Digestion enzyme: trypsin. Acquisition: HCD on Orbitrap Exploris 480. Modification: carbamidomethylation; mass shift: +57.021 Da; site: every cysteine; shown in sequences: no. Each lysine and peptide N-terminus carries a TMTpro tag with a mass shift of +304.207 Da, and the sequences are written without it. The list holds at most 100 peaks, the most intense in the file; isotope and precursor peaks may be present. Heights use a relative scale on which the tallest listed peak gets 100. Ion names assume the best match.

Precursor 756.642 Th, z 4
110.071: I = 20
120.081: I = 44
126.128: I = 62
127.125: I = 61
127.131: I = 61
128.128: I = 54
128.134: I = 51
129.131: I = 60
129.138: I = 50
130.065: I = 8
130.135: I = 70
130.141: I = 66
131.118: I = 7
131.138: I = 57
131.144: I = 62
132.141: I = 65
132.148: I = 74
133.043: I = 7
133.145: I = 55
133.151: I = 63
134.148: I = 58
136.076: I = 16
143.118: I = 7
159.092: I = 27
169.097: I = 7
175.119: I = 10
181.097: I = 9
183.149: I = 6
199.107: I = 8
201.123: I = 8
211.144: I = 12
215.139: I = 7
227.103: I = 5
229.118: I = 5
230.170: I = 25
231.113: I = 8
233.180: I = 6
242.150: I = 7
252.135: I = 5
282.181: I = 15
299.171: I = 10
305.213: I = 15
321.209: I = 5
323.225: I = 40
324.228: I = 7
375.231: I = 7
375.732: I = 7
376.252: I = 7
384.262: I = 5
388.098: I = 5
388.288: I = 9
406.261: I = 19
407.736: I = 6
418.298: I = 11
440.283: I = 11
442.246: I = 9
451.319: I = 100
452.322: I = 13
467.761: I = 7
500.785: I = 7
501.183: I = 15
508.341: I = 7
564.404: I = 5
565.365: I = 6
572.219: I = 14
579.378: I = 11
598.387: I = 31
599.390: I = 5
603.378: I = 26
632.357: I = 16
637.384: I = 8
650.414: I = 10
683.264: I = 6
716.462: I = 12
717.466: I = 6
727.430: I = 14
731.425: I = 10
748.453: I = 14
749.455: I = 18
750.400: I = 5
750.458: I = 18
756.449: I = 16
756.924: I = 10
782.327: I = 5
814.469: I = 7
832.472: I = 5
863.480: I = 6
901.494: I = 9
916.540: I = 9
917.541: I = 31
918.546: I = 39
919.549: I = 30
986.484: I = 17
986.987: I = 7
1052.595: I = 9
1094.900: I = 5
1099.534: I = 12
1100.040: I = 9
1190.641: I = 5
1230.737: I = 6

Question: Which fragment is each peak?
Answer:
ion	m/z
y1+	451.319
y2+	598.387
y3+	727.430
y6+	1052.595
b1+	406.261
b3+	632.357
b4+	731.425
b5+	832.472
b8+	1190.641
b15++	986.484
b17++	1099.534
b5-H2O+	814.469
immonium H	110.071
immonium F	120.081
immonium C(cam)	133.043
cleaved tag	305.213
reporter ion	126.128
reporter ion	127.125
reporter ion	127.131
reporter ion	128.128
reporter ion	128.134
reporter ion	129.131
reporter ion	129.138
reporter ion	130.135
reporter ion	130.141
reporter ion	131.138
reporter ion	131.144
reporter ion	132.141
reporter ion	132.148
reporter ion	133.145
reporter ion	133.151
reporter ion	134.148
y1+ 13C	452.322
y2+ 13C	599.390
b15++ 13C	986.987
b17++ 13C	1100.040

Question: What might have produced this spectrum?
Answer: TPEVTCVVVDVSHEDPEVQ(deam)FK [0.99]

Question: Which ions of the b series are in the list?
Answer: b1, b3, b4, b5, b8, b15 and b17.

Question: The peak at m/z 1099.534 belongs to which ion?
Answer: m/z 1099.534 is due to b17++, that is, the first 17 residues (TPEVTCVVVDVSHEDPE), charge 2+.